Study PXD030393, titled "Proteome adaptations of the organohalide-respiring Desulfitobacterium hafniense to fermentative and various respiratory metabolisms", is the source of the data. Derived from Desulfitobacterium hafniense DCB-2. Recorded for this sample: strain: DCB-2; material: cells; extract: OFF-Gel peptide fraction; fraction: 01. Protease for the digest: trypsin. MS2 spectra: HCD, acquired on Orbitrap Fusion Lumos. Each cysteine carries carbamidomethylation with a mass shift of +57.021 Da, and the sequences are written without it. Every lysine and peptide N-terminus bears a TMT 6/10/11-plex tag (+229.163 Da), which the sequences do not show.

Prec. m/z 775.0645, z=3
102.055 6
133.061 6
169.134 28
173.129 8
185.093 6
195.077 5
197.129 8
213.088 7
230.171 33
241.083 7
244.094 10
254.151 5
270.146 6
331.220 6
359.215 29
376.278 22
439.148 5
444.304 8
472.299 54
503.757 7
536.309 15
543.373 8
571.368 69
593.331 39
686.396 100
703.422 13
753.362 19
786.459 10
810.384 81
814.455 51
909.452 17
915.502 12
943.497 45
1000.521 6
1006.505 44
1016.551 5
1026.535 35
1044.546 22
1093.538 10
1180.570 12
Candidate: ELVDQETVSSPVGCGCK
Assignment confidence: 0.99
Modifications: only the fixed ones; Theoretical neutral mass: 2322.1601 Da; Error: +5.0 ppm; Explained intensity: 93%; Cleavages seen: 16 of 16; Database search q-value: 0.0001; Protein match: Dinitrogenase iron-molybdenum cofactor biosynthesis protein (Dhaf_0222, B8G0M1); Location: 33-49; Order taken from the database: none
Fragment matches: 686.40 is b4+ | 810.38 is y5+ | 571.37 is b3+ | 472.30 is b2+ | 814.46 is b5+ | 943.50 is b6+ | 1006.51 is y7+ | 593.33 is y3+ | 1026.54 is b7-H2O+ | 230.17 is tag ion | 359.22 is b1+ | 169.13 is int(PV-CO) | 1044.55 is b7+ | 376.28 is y1+ | 753.36 is y4+ | 909.45 is y6+ | 536.31 is y2+ | 915.50 is a6+ | 1180.57 is y9+ | 244.09 is int(DQ) | 1093.54 is y8+ | 786.46 is a5+ | 543.37 is a3+ | 197.13 is int(PV) | 444.30 is a2+ | 503.76 is y7++ | 331.22 is a1+ | 102.06 is imm E | 185.09 is int(SP) | 1016.55 is a7+ | 254.15 is int(PVG)